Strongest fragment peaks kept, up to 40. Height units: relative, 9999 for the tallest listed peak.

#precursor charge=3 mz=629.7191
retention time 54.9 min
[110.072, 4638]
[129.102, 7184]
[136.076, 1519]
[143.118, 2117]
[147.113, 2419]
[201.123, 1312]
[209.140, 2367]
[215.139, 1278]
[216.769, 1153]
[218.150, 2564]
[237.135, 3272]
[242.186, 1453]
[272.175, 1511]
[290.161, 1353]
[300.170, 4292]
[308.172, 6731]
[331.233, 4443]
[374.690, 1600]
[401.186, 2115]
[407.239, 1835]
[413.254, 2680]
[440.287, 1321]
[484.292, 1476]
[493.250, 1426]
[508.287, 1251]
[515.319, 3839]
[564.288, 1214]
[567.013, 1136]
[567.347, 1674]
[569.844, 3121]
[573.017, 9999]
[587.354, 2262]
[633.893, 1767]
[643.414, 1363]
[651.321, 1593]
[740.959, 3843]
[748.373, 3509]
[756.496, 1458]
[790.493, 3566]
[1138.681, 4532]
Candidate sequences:
- AVHVTIKPGEVIKPGTLK	99%
Modified residues: none | Monoisotopic mass: 1886.1353 Da | Error: +0.1 ppm | Explained intensity: 68% | Backbone bonds with an ion: 10 of 17 | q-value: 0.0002 | Order not fixed by the main ion series: A1-V2, P8-V11, P14-L17
Fragment assignments: {"110.072": "H immonium", "129.102": "y1-H2O", "143.118": "a2", "147.113": "y1", "201.123": "y4-NH3^2", "209.140": "internal VH-CO", "215.139": "internal TI", "237.135": "internal VH", "242.186": "y2-H2O", "290.161": "b3-H2O", "308.172": "b3", "407.239": "b4", "440.287": "internal TIKP", "484.292": "y9-NH3^2", "508.287": "b5", "515.319": "y5", "569.844": "y11^2", "573.017": "y16^3", "633.893": "y12^2", "643.414": "y6", "740.959": "y14^2", "756.496": "y7", "790.493": "y15^2", "1138.681": "y11"}

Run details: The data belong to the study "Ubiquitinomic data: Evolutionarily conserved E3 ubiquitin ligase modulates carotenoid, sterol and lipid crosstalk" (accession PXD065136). The sample material stems from Phaffia rhodozyma. Sample conditions: strain: CBS 6938; genotype: wild type; material: cells; time: 12 h culture; extract: K-ε-GG ubiquitin remnant peptide enrichment. Protease for the digest: trypsin. Acquisition details: instrument Q Exactive HF-X, fragmentation HCD.